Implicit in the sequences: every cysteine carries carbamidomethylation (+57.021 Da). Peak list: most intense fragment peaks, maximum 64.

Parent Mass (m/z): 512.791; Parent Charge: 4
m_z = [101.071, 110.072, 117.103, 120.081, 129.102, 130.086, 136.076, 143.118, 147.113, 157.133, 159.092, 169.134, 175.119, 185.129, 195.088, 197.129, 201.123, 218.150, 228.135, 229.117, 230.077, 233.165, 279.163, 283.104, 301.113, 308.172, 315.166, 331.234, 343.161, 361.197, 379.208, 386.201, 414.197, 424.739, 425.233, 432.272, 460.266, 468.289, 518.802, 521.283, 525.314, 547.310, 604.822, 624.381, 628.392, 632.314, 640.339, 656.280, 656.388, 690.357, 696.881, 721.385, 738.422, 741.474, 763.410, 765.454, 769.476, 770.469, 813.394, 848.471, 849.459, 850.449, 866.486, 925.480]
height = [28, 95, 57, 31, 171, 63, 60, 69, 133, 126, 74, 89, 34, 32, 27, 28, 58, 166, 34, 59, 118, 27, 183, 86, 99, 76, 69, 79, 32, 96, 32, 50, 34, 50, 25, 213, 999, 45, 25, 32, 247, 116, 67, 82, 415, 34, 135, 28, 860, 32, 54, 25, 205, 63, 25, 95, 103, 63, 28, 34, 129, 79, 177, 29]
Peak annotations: imm. Q 101.07, imm. H 110.07, imm. F 120.08, y1-H2O 129.10, y1-NH3 130.09, y1 147.11, int. IA-CO 157.13, int. VP-CO 169.13, int. IA 185.13, int. GH 195.09, int. VP 197.13, y2-NH3 201.12, y2 218.15, int. GGI 228.14, int. DGG 230.08, b5²⁺ 279.16, int. ADGG 301.11, int. GHI 308.17, y3 331.23, int. DGGI 343.16, b3 361.20, int. GHIA 379.21, y8-NH3²⁺ 425.23, a4 432.27, b4 460.27, y4 468.29, y10²⁺ 518.80, y5 525.31, y11²⁺ 547.31, y12²⁺ 604.82, y6 624.38, a6 628.39, y13²⁺ 640.34, b6 656.39, y14²⁺ 696.88, y7 738.42, a7 741.47, b7 769.48, y8-NH3 849.46, b17-H2O²⁺ 850.45, y8 866.49
Proposed sequence: RFGVPVIADGGIQNVGHIAK
Chance of being right: 99%
Chemical formula: C92H150N28O25
Calculated mass: 2047.1327 Da
Share of listed intensity explained: 84%
Cleavages seen: 16 of 19
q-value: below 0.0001
Taxon: Homo sapiens
Neutral mass: 2047.135 Da
Order not fixed by the main ion series: R1-G3, G11-I12

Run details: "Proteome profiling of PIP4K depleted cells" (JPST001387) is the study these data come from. Taxon: Homo sapiens. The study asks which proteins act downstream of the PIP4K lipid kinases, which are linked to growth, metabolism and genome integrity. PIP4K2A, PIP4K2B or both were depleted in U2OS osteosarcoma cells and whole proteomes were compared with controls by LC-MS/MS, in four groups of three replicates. Recorded for this sample: strain: U2OS; material: cells. Cleaved with trypsin. Measured on Q Exactive.